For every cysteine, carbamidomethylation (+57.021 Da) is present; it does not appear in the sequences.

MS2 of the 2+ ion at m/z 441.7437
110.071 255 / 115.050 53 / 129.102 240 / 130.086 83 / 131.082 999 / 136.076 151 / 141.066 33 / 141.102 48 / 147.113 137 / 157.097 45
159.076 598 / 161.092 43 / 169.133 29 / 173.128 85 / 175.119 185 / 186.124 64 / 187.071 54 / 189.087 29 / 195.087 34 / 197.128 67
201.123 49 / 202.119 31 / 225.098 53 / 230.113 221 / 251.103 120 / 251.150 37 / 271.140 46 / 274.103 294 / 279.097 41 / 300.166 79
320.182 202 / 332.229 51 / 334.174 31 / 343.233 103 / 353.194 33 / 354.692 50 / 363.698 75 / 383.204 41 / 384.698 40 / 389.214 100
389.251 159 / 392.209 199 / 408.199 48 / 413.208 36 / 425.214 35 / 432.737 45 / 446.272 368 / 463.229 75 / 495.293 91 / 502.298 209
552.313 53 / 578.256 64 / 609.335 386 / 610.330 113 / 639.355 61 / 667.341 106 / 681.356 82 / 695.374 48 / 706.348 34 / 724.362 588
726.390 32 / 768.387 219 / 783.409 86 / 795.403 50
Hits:
- VGSHLVDR (confidence 0.99)
Modified residues: none
Monoisotopic mass: 881.4719 Da
Precursor error: +1.1 ppm
Share of listed intensity explained: 22%
Cleavages seen: 6 of 7
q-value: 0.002
Organism: Phaffia rhodozyma
Fragment annotation:
  110.07 Imm-H
  129.10 a2
  157.10 b2
  175.12 y1
  320.18 y5²⁺
  363.70 y6²⁺
  383.20 y7-H2O²⁺
  389.21 y3
  392.21 y7²⁺
  432.74 parent-H2O²⁺
  502.30 y4
  639.36 y5
  726.39 y6
  783.41 y7

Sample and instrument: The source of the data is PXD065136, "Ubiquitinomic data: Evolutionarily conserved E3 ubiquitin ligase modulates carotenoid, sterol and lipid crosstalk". Derived from Phaffia rhodozyma. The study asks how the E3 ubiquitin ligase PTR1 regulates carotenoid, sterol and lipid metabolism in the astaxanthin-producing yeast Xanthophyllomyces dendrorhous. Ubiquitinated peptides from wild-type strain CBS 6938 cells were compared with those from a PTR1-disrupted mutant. The sample: strain: CBS 6938; genotype: wild type; material: cells; time: 12 h culture; extract: K-ε-GG ubiquitin remnant peptide enrichment. The proteins were cleaved with trypsin. Peptides were fragmented with HCD and the spectra were recorded on Q Exactive HF-X.